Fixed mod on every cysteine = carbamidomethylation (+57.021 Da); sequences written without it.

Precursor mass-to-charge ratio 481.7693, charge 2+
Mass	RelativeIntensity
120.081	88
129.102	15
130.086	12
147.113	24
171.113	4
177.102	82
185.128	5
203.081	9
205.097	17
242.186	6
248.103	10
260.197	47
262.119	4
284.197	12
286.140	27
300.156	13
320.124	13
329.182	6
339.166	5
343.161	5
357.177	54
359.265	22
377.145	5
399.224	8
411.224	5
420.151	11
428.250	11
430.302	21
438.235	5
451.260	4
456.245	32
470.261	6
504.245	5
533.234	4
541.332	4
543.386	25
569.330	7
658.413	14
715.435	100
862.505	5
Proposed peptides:
- (carb)-GFGDLAVLK [near certain, 99%]
Modifications: carbamylation on the N-terminus
Error: +0.8 ppm
Bonds covered: 8 of 8
Measured neutral mass: 961.524 Da
Order not shown by the fragments: none
Ions assigned:
147.11,y1
260.20,y2
359.27,y3
430.30,y4
543.39,y5
658.41,y6
715.44,y7
862.51,y8
248.10,b2
420.15,b4
533.23,b5
129.10,y1-H2O
130.09,y1-NH3
242.19,y2-H2O
171.11,int AV
177.10,int FG-CO
185.13,int LA
205.10,int FG
284.20,int LAV
286.14,int GDL
300.16,int DLA
320.12,int FGD
357.18,int GDLA
399.22,int DLAV
120.08,imm(F)

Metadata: Species of origin: Homo sapiens. Recorded for this sample: clinical group: histologically normal; time: adult; material: CD4+ T cells; extract: basic reversed-phase peptide fractionation; method: basic reversed-phase fractionation, LTQ Orbitrap Elite; fraction: 21. Digestion: trypsin. Precursor fragmentation: HCD.